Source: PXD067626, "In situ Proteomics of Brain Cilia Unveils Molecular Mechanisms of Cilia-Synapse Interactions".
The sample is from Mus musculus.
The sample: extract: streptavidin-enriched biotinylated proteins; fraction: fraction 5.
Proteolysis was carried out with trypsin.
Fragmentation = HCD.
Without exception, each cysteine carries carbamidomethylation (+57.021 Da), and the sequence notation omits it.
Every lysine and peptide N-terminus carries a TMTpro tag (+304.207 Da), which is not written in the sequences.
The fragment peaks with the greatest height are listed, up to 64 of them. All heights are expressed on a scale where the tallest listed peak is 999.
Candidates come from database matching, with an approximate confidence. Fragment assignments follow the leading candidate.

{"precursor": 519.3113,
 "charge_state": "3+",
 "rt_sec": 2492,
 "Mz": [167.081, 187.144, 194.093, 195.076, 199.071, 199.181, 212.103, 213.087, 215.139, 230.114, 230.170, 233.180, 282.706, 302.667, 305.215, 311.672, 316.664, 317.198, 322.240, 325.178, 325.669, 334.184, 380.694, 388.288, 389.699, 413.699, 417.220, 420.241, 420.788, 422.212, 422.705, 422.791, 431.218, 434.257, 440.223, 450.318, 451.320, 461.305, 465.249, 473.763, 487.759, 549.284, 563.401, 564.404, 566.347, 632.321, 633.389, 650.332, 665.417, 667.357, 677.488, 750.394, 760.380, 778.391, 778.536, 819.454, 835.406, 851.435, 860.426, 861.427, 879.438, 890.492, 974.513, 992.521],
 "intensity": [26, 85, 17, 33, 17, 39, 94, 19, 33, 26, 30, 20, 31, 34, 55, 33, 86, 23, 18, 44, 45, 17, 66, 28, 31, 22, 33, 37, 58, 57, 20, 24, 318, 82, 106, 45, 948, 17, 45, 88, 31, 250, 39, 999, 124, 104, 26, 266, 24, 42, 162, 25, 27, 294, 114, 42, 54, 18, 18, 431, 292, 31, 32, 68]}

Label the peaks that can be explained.
- internal-TL-CO, 187.144
- internal-TQ-H2O, 212.103
- internal-TL, 215.139
- internal-TQ, 230.114
- y2(2+), 282.706
- intact tag, 305.215
- b1, 434.257
- y1, 451.320
- b2, 549.284
- y2, 564.404
- b3-H2O, 632.321
- b3, 650.332
- y3, 677.488
- a4, 750.394
- b4-H2O, 760.380
- b4, 778.391
- y4, 778.536
- b5-H2O, 861.427
- b5, 879.438
- b6-H2O, 974.513
- b6, 992.521

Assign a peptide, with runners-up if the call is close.
EDTQTLLK
Est. probability: 0.99

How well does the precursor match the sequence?
The calculated m/z is 519.3111, so the error is +0.4 ppm.